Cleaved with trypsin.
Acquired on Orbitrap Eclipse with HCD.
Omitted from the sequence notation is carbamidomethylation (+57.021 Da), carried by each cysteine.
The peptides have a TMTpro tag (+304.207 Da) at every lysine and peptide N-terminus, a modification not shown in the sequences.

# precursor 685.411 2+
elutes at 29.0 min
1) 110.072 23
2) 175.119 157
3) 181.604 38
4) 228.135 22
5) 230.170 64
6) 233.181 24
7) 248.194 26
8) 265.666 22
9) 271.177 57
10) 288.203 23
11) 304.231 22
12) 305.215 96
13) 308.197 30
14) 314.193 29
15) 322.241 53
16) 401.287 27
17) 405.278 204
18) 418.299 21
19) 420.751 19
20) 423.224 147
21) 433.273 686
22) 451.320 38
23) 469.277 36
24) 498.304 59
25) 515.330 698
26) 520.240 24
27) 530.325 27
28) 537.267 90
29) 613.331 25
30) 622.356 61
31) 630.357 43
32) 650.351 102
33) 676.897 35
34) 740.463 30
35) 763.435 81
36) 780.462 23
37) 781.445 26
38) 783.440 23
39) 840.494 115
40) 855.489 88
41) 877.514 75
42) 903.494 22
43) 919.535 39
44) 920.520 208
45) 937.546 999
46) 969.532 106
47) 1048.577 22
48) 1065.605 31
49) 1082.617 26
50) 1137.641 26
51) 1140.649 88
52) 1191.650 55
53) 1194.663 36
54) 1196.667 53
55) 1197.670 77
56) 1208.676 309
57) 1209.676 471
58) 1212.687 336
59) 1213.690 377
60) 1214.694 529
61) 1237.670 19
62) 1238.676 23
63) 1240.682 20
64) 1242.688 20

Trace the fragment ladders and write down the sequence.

The neutral mass of the precursor (m/z 685.411, 2+) is 1368.807 Da.

Reading the y ions from the C-terminus, with water plus a proton (19.018) as the start:
y1 175.119: +156.101 = R
y2 288.203: +113.084 = L/I
y3 401.287: +113.084 = L/I
y4 515.330: +114.043 = N
y5 630.357: +115.027 = D
y7 840.494: +210.137 = a gap consistent with L/I + P
y8 937.546: +97.052 = P
Difference between MH+ and the last y ion: 432.27 = Q with the terminal +304.21

b series from the N-terminal end, starting value H+ (1.007):
b1 433.273: +432.266 = Q with the terminal +304.21
b2 530.325: +97.052 = P
b4 740.463: +210.138 = a gap consistent with L/I + P
b5 855.489: +115.026 = D
b6 969.532: +114.043 = N
b7 1082.617: +113.085 = L/I
(MH+ - H2O) less the final b ion: 269.19 = a gap consistent with L/I + R

Combined: QP<210.138>DNLLR. These steps give only the mass of each gap. Any L could be I.

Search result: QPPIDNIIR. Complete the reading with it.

Gap 210.138 -> PI (210.137)
Whole peptide: calculated 1368.805 Da, measured 1368.807.

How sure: 99%
Fragment annotation: 175.119 -> y1, 288.203 -> y2, 401.287 -> y3, 515.330 -> y4, 630.357 -> y5, 840.494 -> y7, 420.751 -> y7^2, 937.546 -> y8, 469.277 -> y8^2, 433.273 -> b1, 530.325 -> b2, 740.463 -> b4, 855.489 -> b5, 969.532 -> b6, 1082.617 -> b7, 271.177 -> y2-NH3, 498.304 -> y4-NH3, 613.331 -> y5-NH3, 919.535 -> y8-H2O, 920.520 -> y8-NH3, 405.278 -> a1, 676.897 -> precursor-NH3^2, 228.135 -> int(NI), 308.197 -> int(PPI), 423.224 -> int(PPID), 537.267 -> int(PPIDN), 650.351 -> int(PPIDNI), 305.215 -> whole tag